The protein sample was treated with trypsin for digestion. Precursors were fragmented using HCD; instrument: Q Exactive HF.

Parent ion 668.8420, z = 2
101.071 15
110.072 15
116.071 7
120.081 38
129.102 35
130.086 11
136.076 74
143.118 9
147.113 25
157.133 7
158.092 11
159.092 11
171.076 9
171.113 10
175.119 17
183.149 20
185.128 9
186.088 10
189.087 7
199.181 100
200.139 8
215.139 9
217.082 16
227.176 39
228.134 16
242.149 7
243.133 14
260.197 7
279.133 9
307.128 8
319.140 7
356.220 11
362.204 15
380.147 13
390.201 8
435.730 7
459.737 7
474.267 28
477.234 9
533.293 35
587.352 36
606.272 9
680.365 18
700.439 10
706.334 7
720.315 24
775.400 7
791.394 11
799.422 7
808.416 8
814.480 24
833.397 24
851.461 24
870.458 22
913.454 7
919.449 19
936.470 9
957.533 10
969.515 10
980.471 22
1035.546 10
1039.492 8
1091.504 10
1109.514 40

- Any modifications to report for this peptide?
  Yes. To be listed: methylation on E4.

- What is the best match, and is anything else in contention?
  TDYE[+14.0157]NILGGNVK
Probability correct: 90%

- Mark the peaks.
  129.102  y1-H2O
130.086  y1-NH3
136.076  immonium Y
147.113  y1
189.087  a2
217.082  b2
228.134  internal-LGG
380.147  b3
474.267  y5
587.352  y6
700.439  y7
814.480  y8
957.533  y9
1091.504  b10
Another precursor seems to contribute: IIEFLNEDGSAK/2 at m/z 668.34, with b2 227.176, b3 356.220, y4 362.204, y5 477.234, y6 606.272, y7 720.315, y8 833.397, y9 980.471, y10 1109.514